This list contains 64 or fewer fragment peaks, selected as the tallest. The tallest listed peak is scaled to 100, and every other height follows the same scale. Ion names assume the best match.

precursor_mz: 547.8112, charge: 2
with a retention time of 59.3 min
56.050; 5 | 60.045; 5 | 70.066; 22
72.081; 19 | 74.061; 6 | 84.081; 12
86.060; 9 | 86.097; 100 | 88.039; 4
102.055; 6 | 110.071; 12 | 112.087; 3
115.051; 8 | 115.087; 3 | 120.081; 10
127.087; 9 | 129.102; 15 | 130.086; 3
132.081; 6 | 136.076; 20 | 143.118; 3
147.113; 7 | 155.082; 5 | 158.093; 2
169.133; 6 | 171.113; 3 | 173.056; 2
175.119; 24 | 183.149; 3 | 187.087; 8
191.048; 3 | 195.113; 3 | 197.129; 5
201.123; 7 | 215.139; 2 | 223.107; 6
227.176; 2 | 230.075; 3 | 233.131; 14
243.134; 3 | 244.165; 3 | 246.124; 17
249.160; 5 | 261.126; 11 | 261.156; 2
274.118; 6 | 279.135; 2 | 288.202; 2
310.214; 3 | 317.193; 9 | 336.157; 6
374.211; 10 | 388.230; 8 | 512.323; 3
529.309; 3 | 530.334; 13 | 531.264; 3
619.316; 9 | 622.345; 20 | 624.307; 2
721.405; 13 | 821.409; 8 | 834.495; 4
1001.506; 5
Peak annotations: y_1 +R at 175.119, y_6 at 622.345, y_7 +V at 721.405, y_8 +L at 834.495, b_2 +M[Oxidation]L at 261.126, b_3 +L at 374.211, y_1-NH3 at 158.093, b_2-CH4SO at 197.129, b_3-CH4SO at 310.214, a_2 at 233.131, internal GP-CO at 127.087, internal GP at 155.082, internal LL at 227.176, immonium P at 70.066, immonium V at 72.081, immonium L/I at 86.097, immonium H at 110.071, immonium R-NH3 at 112.087
Putative peptide: M[Oxidation]LLVGVHGPR
Confidence: 0.35

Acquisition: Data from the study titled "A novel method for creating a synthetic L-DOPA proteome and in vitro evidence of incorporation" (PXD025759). Sample organism: Homo sapiens. Sample details: strain: SH-SY5Y; material: cell lysate tryptic digest (pooled, untreated cells); treatment: tyrosinase conversion; dose: tyrosinase:peptide 10:1. Enzymatic digestion was performed using trypsin. Spectra from Q Exactive.